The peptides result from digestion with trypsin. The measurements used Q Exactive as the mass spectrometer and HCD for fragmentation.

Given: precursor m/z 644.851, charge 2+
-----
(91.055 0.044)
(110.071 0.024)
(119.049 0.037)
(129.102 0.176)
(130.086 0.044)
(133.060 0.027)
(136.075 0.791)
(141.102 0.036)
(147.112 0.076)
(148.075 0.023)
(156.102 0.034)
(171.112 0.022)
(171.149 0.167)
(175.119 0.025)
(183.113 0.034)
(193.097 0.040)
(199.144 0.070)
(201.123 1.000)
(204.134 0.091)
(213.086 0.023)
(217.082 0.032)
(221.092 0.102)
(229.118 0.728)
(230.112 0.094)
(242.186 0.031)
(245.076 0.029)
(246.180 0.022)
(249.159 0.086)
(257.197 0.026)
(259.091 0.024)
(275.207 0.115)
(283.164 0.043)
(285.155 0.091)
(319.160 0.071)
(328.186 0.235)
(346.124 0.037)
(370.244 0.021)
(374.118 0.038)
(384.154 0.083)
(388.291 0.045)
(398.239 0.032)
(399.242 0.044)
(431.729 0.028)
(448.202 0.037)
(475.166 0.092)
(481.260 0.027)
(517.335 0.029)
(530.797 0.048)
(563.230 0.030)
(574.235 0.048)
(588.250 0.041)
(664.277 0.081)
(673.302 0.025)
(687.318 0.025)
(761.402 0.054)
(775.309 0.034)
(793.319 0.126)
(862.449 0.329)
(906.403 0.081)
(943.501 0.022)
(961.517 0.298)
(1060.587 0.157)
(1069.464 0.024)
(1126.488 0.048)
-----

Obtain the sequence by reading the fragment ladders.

The precursor is at m/z 644.851, its charge is 2+, and its neutral mass is 1287.687 Da.

In the y series, reading runs from the C-terminus and begins at water plus a proton (19.018):
y1 147.112: +128.094 = K
y2 275.207: +128.095 = K
y3 388.291: +113.084 = L/I
y4 517.335: +129.044 = E
y6 761.402: +244.067 = tentatively D + E, order unknown
y7 862.449: +101.047 = T
y8 961.517: +99.068 = V
y9 1060.587: +99.070 = V
Taking the last y ion from MH+ leaves 228.11 = tentatively D + L/I, or E + V, or M + P, order unknown

b series, read from the N-terminus, beginning at a proton (1.007):
b2 229.118: +228.111 = tentatively D + L/I, or E + V, or M + P, order unknown
b3 328.186: +99.068 = V

Partial sequence: [228.111]VVT[244.067]ELKK. Each L may be isoleucine.

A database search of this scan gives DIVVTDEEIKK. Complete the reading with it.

228.111 = DI (calculated 228.111)
244.067 = DE (calculated 244.070)
Its calculated mass is 1287.692 Da, and the precursor gives 1287.687.

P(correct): 99%
Peak annotations: y1-H2O 129.102, y1-NH3 130.086, y1 147.112, internal VV-CO 171.149, internal VV 199.144, a2 201.123, internal TD 217.082, b2 229.118, internal IK 242.186, internal DE 245.076, y2-H2O 257.197, internal EE 259.091, y2 275.207, b3 328.186, internal TDE 346.124, internal DEE 374.118, y3 388.291, y7++ 431.729, internal TDEE 475.166, y8++ 481.260, y4 517.335, y9++ 530.797, y6 761.402, y7 862.449, y8-H2O 943.501, y8 961.517, y9 1060.587